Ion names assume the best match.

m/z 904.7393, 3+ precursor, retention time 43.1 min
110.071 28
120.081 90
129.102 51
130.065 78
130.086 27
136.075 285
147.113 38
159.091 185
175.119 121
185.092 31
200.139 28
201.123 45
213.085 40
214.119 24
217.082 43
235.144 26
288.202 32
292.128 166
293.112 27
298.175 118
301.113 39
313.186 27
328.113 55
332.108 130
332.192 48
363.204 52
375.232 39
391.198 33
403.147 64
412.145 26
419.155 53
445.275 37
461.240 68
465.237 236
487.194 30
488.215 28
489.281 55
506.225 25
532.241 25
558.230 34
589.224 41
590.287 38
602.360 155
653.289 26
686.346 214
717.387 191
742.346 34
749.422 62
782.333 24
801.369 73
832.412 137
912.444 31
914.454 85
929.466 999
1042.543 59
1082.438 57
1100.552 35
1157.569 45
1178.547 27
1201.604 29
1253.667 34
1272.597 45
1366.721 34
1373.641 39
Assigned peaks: 175.119 (y1 +R), 288.202 (y2 +I), 375.232 (y3 +S), 489.281 (y4 +N), 602.360 (y5 +L), 717.387 (y6 +D), 832.412 (y7 +D), 929.466 (y8 +P), 465.237 (y8^2), 1042.543 (y9 +I), 1157.569 (y10 +D), 1272.597 (y11 +D), 1373.641 (y12 +T), 292.128 (b3 +AGY), 391.198 (b4 +V), 506.225 (b5 +D), 653.289 (b6 +F), 782.333 (b7 +E), 1082.438 (b10 +N[Deamidated]GQ), 912.444 (y8-NH3), 488.215 (b5-H2O), 363.204 (a4), 185.092 (int. PD-CO), 201.123 (int. SI), 213.085 (int. PD), 217.082 (int. TD), 301.113 (int. N[Deamidated]GQ), 328.113 (int. PDD), 332.108 (int. TDD), 403.147 (int. ATDD), 487.194 (int. N[Deamidated]GQW), 120.081 (imm F), 136.075 (imm Y), 159.091 (imm W)
Proposed peptide: AGYVDFEN[Deamidated]GQWATDDIPDDLNSIR (prob. 0.85); alternatively AGYVDFENGQ[Deamidated]WATDDIPDDLNSIR (prob. 0.10)
The site of the modification is ambiguous.
Modified residues: deamidation on N8
Molecular formula: C118H170N30O44
Calculated mass: 2711.1987 Da
Explained intensity: 71%
Protein: Double-stranded RNA-specific adenosine deaminase (ADAR, P55265)
Taxon: Homo sapiens
Neutral mass: 2711.196 Da
Order taken from the database: A1-Y3, N8-Q10, W11-A12

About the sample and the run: The biological source of the sample is Homo sapiens. Sample details: run type: fraction series; strain: MHCC97H; material: cells; health: hepatocellular carcinoma; method: Q Exactive, data-dependent LC-MS/MS. Fragmentation type: HCD.